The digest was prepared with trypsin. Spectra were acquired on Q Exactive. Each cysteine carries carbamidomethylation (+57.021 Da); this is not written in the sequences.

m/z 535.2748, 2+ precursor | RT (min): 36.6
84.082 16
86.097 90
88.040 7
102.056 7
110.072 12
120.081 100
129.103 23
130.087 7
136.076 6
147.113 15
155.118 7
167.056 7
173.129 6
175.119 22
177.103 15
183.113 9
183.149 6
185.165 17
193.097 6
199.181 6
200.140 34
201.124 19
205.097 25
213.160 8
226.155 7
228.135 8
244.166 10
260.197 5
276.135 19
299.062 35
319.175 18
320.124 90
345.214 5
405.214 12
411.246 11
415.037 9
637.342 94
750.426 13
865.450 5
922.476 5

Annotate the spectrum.
86.10: L/I immonium
88.04: D immonium
102.06: E immonium
110.07: H immonium
120.08: F immonium
175.12: y1
177.10: a2
205.10: b2
319.18: y5²⁺
320.12: b3
411.25: y3
637.34: y5
750.43: y6
865.45: y7
922.48: y8

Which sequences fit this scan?
FGDLPEHVR, probability 99%

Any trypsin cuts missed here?
No, none.